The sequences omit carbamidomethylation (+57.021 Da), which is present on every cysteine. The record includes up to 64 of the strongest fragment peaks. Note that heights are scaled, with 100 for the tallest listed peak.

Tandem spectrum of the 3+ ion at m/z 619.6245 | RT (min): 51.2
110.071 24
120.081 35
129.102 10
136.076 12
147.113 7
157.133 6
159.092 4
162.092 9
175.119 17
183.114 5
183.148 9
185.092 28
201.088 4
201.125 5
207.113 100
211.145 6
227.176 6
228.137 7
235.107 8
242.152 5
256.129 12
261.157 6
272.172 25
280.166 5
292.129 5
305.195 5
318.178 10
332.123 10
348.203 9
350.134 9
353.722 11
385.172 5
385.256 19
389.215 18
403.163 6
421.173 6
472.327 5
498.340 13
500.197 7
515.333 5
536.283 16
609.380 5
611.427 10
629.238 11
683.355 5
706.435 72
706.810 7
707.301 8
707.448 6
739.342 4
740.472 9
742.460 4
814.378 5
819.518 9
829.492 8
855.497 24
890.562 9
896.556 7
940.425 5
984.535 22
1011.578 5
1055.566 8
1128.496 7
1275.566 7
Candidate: SFPLHFDENSFFAGNK (confident)
PTMs: none; Elemental formula: C87H117N21O25; Calculated mass: 1855.8529 Da; Bond coverage: 10 of 15; Taxon: Bos taurus; Neutral mass: 1855.852 Da; Order not shown by the fragments: S1-F2, P3-L4, D7-S10
Fragment ions:
  110.07 immonium H
  120.08 immonium F
  129.10 y1-H2O
  147.11 y1
  207.11 a2
  235.11 b2
  261.16 y2
  318.18 y3
  348.20 internal PLH
  389.22 y4
  536.28 y5
  683.36 y6
  706.81 y12²⁺
  739.34 internal PLHFDE
  1128.50 y10
  1275.57 y11

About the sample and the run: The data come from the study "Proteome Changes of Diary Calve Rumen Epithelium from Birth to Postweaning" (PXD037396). Sample organism: Bos taurus. Digest: trypsin. The spectra come from Q Exactive HF, and fragmentation was by HCD.